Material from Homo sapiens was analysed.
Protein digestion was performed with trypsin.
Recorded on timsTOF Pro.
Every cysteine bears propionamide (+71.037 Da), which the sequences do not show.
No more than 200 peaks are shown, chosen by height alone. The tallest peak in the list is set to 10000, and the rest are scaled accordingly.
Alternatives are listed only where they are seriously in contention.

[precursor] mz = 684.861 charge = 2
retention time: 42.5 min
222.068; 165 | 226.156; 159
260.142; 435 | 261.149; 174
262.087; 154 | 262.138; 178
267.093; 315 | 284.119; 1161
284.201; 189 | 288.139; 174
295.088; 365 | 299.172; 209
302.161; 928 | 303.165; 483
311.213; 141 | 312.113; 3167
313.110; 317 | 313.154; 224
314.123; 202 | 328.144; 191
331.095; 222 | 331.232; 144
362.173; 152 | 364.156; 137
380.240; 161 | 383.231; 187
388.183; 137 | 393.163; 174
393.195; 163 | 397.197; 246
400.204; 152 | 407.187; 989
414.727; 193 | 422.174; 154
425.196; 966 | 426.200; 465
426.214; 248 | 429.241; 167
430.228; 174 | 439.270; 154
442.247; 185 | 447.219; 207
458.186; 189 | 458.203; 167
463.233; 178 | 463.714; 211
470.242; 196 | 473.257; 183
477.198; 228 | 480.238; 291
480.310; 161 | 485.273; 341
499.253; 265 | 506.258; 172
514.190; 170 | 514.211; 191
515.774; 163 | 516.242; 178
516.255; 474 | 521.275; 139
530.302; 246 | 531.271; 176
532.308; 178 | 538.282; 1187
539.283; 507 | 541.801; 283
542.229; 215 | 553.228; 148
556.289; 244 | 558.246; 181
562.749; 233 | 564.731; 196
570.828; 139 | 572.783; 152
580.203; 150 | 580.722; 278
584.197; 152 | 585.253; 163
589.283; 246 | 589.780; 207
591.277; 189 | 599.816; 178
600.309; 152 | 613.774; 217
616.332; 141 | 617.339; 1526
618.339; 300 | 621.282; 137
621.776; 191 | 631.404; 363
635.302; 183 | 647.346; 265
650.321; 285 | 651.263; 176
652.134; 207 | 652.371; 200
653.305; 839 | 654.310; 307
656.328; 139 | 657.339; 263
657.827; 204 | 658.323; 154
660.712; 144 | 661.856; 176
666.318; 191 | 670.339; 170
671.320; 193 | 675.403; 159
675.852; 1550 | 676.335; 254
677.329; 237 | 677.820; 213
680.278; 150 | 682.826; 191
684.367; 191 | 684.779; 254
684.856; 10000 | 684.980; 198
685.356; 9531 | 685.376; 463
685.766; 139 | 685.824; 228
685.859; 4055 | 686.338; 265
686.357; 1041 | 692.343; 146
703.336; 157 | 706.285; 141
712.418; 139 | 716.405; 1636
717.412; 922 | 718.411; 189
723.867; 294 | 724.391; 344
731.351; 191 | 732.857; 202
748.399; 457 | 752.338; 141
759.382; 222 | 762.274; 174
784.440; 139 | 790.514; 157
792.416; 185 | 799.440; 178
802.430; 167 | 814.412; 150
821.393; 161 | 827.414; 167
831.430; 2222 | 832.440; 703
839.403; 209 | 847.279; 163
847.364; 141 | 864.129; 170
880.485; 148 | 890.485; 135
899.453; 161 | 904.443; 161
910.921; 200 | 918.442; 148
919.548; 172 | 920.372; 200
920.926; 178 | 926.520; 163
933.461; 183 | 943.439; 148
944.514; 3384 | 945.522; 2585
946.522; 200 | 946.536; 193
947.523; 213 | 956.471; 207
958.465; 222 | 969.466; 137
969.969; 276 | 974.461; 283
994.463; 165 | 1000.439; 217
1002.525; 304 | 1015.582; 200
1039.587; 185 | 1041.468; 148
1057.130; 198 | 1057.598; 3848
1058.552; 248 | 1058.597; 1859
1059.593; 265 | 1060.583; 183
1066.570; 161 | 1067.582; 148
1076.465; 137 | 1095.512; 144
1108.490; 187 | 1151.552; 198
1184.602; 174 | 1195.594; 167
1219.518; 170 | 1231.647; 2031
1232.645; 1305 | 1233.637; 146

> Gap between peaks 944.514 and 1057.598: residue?
The two peaks differ by 113.084; this matches leucine or isoleucine (L/I), residue mass 113.084.

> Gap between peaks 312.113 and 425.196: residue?
Delta = 113.083; match: leucine or isoleucine (L/I) (residue mass 113.084).

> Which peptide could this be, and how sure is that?
1. HCILDVSANAVR | very high

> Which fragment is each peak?
260.142 int. CI-CO
284.119 a(2)
288.139 int. CI
312.113 b(2)
397.197 a(3)
407.187 b(3)-H2O
425.196 b(3)
426.200 b(3) 13C
442.247 y(4)-NH3
530.302 y(5)
538.282 b(4)
539.283 b(4) 13C
589.283 b(11)-NH3 2+
589.780 b(11)-NH3 2+ 13C
600.309 y(6)-NH3
616.332 y(11) 2+
617.339 y(6)
618.339 y(6) 13C
635.302 b(5)-H2O
653.305 b(5)
654.310 b(5) 13C
675.852 prec-H2O 2+
676.335 prec-NH3 2+
684.856 prec 2+
685.356 prec 2+ 13C
716.405 y(7)
717.412 y(7) 13C
718.411 y(7) 13C2
814.412 y(8)-NH3
821.393 b(7)-H2O
831.430 y(8)
832.440 y(8) 13C
839.403 b(7)
944.514 y(9)
945.522 y(9) 13C
946.522 y(9) 13C2
947.523 y(9) 13C3
1039.587 y(10)-H2O
1057.598 y(10)
1058.597 y(10) 13C
1059.593 y(10) 13C2
1095.512 b(10)
1231.647 y(11)
1232.645 y(11) 13C

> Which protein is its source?
Disks large homolog 4 (DLG4, P78352), residues 625 to 636.

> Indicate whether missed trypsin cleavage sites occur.
No missed cleavages.

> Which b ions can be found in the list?
b2, b3, b4, b5, b7 and b10.

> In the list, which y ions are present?
y5, y6, y7, y8, y9, y10 and y11.